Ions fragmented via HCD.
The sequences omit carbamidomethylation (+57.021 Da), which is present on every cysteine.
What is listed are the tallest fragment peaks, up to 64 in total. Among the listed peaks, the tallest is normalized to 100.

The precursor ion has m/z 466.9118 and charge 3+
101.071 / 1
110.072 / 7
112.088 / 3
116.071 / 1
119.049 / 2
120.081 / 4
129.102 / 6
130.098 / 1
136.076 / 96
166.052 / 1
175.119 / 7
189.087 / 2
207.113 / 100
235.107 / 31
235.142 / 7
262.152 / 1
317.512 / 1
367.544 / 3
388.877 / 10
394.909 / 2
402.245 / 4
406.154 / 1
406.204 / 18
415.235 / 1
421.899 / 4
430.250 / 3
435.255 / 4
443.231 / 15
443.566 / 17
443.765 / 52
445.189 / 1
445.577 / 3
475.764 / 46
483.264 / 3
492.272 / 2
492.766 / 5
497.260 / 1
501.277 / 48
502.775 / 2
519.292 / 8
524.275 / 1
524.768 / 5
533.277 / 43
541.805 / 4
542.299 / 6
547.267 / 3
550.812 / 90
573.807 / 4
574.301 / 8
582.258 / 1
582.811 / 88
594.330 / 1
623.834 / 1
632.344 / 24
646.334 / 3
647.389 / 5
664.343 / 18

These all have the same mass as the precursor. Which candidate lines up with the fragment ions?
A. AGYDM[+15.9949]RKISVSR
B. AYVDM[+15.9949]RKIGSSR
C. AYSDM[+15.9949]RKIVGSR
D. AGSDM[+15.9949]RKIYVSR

B, namely AYVDM[+15.9949]RKIGSSR. Matched fragment ions of the b and y series: 3 for A, 12 for B, 5 for C and 4 for D.

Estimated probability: 99%
Annotation: 175.12 = y1+ | 262.15 = y2+ | 406.20 = y4+ | 519.29 = y5+ | 647.39 = y6+ | 402.25 = y7++ | 475.76 = y8++ | 533.28 = y9++ | 582.81 = y10++ | 388.88 = y10+++ | 664.34 = y11++ | 443.23 = y11+++ | 235.11 = b2+ | 497.26 = b8++ | 501.28 = y5-H2O+ | 443.77 = y8-CH4SO++ | 524.28 = y9-H2O++ | 524.77 = y9-NH3++ | 550.81 = y10-CH4SO++ | 573.81 = y10-H2O++ | 574.30 = y10-NH3++ | 632.34 = y11-CH4SO++ | 207.11 = a2+ | 445.58 = p-CH4SO+++ | 547.27 = internal-DM[+15.9949]RK | 112.09 = R-NH3 immonium | 136.08 = Y immonium | 443.57 = y11+++ 13C